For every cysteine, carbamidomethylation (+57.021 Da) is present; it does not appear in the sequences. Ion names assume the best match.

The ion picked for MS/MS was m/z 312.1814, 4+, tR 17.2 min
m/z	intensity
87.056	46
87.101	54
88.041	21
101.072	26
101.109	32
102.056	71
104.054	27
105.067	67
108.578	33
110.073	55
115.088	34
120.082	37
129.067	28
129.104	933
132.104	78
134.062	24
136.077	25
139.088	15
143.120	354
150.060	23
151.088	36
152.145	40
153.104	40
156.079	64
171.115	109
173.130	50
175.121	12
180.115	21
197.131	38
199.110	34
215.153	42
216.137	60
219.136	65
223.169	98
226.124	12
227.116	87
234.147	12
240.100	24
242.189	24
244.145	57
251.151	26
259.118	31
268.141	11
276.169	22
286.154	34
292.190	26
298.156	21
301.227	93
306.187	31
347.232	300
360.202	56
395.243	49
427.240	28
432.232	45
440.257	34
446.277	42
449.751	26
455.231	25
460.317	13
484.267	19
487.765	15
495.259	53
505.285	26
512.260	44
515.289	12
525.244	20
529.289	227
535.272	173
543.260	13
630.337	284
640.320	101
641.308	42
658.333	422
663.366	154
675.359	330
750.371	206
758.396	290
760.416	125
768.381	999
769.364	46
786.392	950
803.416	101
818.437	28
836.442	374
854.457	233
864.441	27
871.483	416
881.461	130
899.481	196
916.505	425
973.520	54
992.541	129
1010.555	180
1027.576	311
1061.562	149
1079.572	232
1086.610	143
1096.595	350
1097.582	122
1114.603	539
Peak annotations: 132.104 [y1 +L], 219.136 [y2 +S], 347.232 [y3 +K], 460.317 [y4 +I], 244.145 [b2 +SR], 529.289 [b4 +ER], 658.333 [b5 +E], 786.392 [b6 +Q], 899.481 [b7 +I], 1027.576 [b8 +K], 1114.603 [b9 +S], 227.116 [b2-NH3], 512.260 [b4-NH3], 640.320 [b5-H2O], 641.308 [b5-NH3], 768.381 [b6-H2O], 769.364 [b6-NH3], 881.461 [b7-H2O], 1010.555 [b8-NH3], 505.285 [b8-H2O^2], 1096.595 [b9-H2O], 1097.582 [b9-NH3], 630.337 [a5], 758.396 [a6], 871.483 [a7], 1086.610 [a9], 216.137 [internal KS], 242.189 [internal IK], 268.141 [internal RE-H2O], 286.154 [internal RE], 543.260 [internal EREQ], 101.072 [imm. Q], 101.109 [imm. K], 102.056 [imm. E]
ID: SREREQIKSL - 0.99
Modifications: none
Calculated monoisotopic mass: 1244.6837 Da
Precursor mass error: +10.2 ppm
Bonds covered: 7 of 9
Species: Homo sapiens
Order not fixed by the main ion series: S1-R2, E3-R4

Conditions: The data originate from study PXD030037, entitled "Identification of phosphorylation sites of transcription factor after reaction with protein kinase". The sample derives from Malus domestica. The study asks whether the apple kinase MdMPK4 phosphorylates the transcription factor MdERF17, which contributes to chlorophyll degradation in fruit peel. An in vitro kinase assay was run and the reaction product was analysed by LC-MS/MS to map phosphorylation sites. Sample conditions: extract: in-gel chymotrypsin digest. Enzyme: chymotrypsin. Data were collected on Q Exactive.